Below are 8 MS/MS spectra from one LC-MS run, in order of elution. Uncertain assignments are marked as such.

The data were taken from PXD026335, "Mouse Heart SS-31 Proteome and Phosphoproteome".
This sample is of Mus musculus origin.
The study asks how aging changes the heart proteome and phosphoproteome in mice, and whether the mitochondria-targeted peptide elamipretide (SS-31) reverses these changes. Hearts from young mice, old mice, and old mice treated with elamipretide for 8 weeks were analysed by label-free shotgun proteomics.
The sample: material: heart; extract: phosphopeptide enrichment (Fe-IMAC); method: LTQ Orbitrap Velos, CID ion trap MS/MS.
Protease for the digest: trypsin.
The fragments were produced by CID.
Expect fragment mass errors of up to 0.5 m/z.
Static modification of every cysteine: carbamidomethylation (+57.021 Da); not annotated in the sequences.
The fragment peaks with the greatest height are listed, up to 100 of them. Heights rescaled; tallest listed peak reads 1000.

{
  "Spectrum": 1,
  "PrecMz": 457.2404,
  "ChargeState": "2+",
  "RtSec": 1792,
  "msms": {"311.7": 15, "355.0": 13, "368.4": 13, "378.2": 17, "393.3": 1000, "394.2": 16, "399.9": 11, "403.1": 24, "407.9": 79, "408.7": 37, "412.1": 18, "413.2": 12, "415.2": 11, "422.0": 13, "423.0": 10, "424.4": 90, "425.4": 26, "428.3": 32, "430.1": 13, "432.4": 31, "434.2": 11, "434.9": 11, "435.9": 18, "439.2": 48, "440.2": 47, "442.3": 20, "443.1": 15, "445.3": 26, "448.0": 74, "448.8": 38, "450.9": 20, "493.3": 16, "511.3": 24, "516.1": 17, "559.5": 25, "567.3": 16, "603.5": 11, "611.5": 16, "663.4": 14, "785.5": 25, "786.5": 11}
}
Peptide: GAPEGVIDR
Assignment confidence: 0.60
Other possibilities: another sequence or form (0.40)
Interpreted peaks: y7^2+ at 393.3, y3 at 403.1, b6 at 511.3, y5 at 559.5, y7 at 785.5, y7 isotope at 786.5

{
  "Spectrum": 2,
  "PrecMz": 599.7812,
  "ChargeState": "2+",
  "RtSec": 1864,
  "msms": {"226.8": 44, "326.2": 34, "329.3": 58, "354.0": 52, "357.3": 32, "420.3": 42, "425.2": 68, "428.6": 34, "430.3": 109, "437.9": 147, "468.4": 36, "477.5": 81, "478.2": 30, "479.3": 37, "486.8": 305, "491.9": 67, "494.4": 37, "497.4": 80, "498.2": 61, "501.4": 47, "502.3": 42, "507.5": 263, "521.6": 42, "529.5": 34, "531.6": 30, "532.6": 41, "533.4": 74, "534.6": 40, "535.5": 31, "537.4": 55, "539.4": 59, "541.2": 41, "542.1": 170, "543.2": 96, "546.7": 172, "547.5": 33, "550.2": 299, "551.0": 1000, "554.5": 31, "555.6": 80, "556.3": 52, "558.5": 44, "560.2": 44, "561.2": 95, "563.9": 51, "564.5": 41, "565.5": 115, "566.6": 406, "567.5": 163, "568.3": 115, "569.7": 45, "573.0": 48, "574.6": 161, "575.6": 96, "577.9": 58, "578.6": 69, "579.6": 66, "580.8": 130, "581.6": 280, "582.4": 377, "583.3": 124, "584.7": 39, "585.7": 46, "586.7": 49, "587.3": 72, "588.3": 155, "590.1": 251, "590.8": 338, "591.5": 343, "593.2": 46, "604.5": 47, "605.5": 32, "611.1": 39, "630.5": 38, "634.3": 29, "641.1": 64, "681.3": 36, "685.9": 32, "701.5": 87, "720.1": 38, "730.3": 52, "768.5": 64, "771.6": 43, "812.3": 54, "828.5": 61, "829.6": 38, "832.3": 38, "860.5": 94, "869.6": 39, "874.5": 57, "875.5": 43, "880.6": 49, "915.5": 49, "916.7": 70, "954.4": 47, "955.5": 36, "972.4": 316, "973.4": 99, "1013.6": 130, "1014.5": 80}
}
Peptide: LLGSGS[Phospho]PSSSAR
Assignment confidence: 0.80
Other possibilities: LLGSGSPS[Phospho]SSAR (0.05); another sequence or form (0.15)
Interpreted peaks for the first candidate: y4 at 420.3, y10-H3PO4^2+ at 437.9, y10^2+ at 486.8, b6-H3PO4 at 497.4, prec-H3PO4^2+ at 551.0, y6-NH3 at 587.3, prec-H2O^2+ at 590.8, b8-H3PO4 at 681.3, y8-H3PO4 at 730.3, b9-H3PO4 at 768.5, y10-H3PO4 at 874.5, y10-H2O at 954.4, y10 at 972.4, y10 isotope at 973.4

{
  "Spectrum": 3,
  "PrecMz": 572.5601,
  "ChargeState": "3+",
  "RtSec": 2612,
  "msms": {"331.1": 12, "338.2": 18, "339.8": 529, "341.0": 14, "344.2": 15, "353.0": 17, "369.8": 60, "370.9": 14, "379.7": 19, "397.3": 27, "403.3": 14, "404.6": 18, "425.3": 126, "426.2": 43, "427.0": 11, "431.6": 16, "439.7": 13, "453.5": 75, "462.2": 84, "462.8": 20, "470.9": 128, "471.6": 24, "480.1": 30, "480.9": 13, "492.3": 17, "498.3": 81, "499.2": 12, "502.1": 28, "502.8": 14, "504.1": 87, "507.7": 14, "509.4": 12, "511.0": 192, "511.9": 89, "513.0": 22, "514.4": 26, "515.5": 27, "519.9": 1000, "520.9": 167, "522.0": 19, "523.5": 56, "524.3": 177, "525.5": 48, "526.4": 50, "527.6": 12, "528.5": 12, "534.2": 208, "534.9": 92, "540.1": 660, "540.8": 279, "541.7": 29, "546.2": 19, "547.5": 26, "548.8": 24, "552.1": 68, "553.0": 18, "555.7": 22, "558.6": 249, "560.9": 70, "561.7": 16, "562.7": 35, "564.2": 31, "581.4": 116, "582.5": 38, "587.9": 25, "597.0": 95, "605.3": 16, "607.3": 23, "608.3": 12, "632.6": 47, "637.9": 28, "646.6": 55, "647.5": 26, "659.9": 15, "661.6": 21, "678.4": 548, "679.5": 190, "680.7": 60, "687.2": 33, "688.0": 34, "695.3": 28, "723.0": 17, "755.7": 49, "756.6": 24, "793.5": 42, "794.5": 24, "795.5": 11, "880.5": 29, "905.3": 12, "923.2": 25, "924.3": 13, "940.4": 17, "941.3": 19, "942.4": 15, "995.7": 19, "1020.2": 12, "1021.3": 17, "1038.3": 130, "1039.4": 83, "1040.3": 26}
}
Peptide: unidentified

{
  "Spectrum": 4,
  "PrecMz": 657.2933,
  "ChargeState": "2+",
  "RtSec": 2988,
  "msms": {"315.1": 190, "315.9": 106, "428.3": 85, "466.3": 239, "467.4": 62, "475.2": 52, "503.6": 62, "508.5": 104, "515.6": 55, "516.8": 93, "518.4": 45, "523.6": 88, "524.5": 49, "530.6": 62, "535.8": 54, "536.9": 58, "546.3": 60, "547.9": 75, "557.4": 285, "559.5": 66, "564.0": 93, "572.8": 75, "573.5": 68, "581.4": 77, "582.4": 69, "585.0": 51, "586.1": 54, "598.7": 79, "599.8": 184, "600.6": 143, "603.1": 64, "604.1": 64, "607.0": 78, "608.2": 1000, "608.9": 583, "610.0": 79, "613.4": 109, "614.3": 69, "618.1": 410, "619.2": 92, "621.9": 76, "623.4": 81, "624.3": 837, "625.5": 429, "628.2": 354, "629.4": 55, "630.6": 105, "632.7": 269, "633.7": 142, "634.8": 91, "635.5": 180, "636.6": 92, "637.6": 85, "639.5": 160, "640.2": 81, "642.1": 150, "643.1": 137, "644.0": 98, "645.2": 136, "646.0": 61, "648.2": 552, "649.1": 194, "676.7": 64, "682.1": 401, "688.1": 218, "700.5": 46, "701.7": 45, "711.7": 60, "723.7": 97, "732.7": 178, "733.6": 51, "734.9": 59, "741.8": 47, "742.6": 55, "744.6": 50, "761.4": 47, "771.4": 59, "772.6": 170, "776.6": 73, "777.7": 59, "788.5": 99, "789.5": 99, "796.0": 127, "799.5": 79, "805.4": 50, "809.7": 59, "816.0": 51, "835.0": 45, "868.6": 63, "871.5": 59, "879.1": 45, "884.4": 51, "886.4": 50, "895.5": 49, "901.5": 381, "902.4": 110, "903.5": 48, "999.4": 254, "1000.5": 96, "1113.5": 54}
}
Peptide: SLM[Oxidation]AS[Phospho]DGQLPKA
Assignment confidence: 0.35
Other possibilities: another sequence or form (0.65)
Interpreted peaks: y3 at 315.1, y4 at 428.3, y10^2+ at 557.4, b11-H3PO4^2+ at 564.0, b5 at 586.1, prec-H3PO4^2+ at 608.2, y6 at 613.4, prec-H2O^2+ at 648.2, b8-H3PO4 at 788.5, b8 at 886.4, y8 at 895.5, b9-H3PO4 at 901.5, b9-H3PO4 isotope at 902.4, b9 at 999.4, b9 isotope at 1000.5, y10 at 1113.5

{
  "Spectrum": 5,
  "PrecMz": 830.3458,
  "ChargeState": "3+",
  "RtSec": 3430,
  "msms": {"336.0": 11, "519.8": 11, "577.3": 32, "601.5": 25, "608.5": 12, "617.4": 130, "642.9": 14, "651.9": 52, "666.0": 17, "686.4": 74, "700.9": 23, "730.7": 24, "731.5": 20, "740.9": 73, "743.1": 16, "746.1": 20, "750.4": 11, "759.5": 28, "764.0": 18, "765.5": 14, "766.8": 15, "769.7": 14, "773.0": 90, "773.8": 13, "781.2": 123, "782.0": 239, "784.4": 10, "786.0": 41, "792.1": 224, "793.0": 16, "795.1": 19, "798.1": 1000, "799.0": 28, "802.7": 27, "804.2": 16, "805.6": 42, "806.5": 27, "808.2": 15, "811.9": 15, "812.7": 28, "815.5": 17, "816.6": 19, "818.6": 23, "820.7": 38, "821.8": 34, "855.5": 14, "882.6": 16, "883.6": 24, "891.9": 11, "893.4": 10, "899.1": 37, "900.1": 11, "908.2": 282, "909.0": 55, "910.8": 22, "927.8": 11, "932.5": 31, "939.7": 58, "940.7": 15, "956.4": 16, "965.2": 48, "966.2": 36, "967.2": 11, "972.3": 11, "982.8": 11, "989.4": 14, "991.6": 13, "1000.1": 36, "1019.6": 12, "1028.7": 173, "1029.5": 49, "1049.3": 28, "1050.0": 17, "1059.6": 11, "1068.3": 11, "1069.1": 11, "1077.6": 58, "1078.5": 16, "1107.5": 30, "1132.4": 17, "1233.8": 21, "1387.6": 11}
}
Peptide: none found

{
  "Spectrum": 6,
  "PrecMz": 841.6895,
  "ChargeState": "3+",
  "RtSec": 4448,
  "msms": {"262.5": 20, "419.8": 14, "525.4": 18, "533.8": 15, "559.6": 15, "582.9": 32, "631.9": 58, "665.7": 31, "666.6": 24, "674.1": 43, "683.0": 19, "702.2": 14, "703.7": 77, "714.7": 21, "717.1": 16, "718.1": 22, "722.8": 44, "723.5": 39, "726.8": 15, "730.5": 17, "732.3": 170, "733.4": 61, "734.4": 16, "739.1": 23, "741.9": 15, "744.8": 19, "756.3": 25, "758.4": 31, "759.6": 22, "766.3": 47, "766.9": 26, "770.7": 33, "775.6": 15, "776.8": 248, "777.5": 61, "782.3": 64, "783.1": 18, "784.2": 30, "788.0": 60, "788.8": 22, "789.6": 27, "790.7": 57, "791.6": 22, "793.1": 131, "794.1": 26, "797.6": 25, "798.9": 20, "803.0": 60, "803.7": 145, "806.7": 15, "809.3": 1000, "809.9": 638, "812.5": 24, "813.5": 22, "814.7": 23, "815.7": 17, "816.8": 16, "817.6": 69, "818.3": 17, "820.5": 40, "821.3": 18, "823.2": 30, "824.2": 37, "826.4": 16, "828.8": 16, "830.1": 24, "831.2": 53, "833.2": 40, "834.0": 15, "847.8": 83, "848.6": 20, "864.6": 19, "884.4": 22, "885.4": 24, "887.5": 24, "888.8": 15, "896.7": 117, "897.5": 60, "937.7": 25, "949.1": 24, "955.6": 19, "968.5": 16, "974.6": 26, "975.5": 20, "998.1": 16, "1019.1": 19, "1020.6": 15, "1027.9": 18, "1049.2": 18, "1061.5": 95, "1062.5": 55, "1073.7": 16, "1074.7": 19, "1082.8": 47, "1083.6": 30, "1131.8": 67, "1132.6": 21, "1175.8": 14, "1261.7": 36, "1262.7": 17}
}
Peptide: RM[Oxidation]S[Phospho]REPT[Phospho]LDSISELPEEDSR
Assignment confidence: 0.95
Other possibilities: n/a
Modifications: oxidation on M2, phosphorylation on S3 and phosphorylation on T7
Interpreted peaks: b9-H3PO4^2+ at 582.9, y6 at 732.3, y6 isotope at 733.4, b5 at 756.3, prec-H3PO4^3+ at 809.3, b14-H3PO4^2+ at 847.8, y15^2+ at 884.4, b14^2+ at 896.7, y16^2+ at 949.1, y8 at 974.6, y8 isotope at 975.5, y9 at 1061.5, y9 isotope at 1062.5, b18-H3PO4^2+ at 1082.8, y11 at 1261.7, y11 isotope at 1262.7

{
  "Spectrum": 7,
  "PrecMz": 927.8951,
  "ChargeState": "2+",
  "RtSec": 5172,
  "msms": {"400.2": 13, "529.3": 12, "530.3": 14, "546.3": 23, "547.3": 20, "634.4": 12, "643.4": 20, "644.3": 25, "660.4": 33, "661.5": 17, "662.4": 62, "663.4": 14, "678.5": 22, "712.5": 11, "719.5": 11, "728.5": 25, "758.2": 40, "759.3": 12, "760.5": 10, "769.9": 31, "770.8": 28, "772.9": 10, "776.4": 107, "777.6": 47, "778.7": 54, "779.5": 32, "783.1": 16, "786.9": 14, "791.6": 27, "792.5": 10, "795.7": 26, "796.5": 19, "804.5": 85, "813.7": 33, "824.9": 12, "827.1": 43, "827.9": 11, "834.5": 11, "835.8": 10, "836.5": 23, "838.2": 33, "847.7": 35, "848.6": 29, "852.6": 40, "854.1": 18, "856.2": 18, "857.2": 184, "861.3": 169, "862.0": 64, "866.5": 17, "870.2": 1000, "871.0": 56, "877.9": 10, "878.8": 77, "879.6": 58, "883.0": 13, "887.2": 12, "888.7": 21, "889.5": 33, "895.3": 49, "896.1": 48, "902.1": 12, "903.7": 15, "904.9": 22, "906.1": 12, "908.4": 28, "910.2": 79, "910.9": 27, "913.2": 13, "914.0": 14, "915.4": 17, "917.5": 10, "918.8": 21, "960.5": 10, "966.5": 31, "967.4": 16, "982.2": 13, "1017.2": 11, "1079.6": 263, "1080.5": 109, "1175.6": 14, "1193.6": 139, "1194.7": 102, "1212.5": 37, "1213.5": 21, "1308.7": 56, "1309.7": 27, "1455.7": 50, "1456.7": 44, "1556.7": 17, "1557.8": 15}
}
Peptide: AISEELDHALNDM[Oxidation]TS[Phospho]I
Assignment confidence: 0.90
Other possibilities: AISEELDHALNDM[Oxidation]T[Phospho]SI (0.10)
Modifications: oxidation on M13 and phosphorylation on S15
Interpreted peaks for the first candidate: b6 at 643.4, y5-H2O at 644.3, y5 at 662.4, y5 isotope at 663.4, y6-H3PO4 at 678.5, y6 at 776.4, y7 at 889.5, b8 at 895.3, b9 at 966.5, b9 isotope at 967.4, b10 at 1079.6, b10 isotope at 1080.5, b11 at 1193.6, b11 isotope at 1194.7, y10 at 1212.5, y10 isotope at 1213.5, b13 at 1455.7, b13 isotope at 1456.7

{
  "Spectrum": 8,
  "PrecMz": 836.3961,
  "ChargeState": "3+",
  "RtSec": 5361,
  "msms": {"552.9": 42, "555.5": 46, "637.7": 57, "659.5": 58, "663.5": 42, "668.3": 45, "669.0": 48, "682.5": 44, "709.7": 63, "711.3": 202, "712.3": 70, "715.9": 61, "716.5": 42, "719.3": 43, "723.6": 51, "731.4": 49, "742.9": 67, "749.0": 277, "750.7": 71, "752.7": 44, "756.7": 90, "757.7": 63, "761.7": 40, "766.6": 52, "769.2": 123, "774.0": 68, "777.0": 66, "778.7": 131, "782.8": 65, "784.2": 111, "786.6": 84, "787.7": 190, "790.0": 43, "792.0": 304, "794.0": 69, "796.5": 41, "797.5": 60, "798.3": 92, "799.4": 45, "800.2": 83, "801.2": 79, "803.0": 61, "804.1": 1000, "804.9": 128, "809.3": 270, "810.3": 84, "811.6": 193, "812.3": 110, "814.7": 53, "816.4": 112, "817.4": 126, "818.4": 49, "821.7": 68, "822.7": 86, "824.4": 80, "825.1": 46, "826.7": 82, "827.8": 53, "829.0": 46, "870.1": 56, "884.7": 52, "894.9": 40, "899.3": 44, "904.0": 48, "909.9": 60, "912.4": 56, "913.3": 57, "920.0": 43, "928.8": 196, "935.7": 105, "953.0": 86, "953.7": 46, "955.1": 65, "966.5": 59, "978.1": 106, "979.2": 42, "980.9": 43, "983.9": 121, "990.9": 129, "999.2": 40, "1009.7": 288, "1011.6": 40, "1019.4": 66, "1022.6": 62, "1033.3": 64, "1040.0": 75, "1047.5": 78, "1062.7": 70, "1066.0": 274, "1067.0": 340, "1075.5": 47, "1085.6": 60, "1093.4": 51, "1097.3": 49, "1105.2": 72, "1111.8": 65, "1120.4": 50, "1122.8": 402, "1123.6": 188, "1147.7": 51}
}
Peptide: no peptide assigned